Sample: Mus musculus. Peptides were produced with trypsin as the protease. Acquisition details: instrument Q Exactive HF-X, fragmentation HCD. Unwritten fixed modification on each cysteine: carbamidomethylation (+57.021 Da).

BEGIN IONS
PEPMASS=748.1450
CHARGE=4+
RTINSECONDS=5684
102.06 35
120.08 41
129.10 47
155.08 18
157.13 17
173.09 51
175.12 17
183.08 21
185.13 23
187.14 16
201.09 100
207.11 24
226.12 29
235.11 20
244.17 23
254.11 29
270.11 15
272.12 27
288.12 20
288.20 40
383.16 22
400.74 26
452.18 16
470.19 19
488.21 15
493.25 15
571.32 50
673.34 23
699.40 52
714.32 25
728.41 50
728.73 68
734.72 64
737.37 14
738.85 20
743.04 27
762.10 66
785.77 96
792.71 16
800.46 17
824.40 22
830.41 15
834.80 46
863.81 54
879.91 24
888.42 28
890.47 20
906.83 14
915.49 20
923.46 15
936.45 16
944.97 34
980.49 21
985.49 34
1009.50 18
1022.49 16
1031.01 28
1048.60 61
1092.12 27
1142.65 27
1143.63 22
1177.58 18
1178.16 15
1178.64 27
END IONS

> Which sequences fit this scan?
EAAESFATSPLSYRPVAIALDTKGPEIR, probability 99%

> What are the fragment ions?
- y1, 175.12
- y2, 288.20
- y5, 571.32
- y7, 800.46
- y7++, 400.74
- y8, 915.49
- y19++, 1048.60
- y20++, 1092.12
- y20+++, 728.41
- y21++, 1142.65
- y21+++, 762.10
- y22++, 1178.16
- y22+++, 785.77
- y23+++, 834.80
- y24+++, 863.81
- y25+++, 906.83
- b2, 201.09
- b3, 272.12
- b2-H2O, 183.08
- b3-H2O, 254.11
- b4-H2O, 383.16
- b5-H2O, 470.19
- a1, 102.06
- a2, 173.09
- internal GP, 155.08
- internal AI-CO, 157.13
- internal AI, 185.13
- internal SF-CO, 207.11
- internal SF, 235.11
- internal AES-H2O, 270.11
- internal AES, 288.12
- imm F, 120.08

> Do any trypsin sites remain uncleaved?
Yes, 1; the enzyme did not cut after K23.

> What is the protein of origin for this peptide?
Pyruvate kinase PKLR (Pklr, P53657), residues 136 to 163.

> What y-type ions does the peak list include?
y1, y2, y5, y7, y8, y19, y20, y21, y22, y23, y24 and y25.

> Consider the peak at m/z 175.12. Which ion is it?
What appears at m/z 175.12 is y1, namely the last residue (R), charge 1+.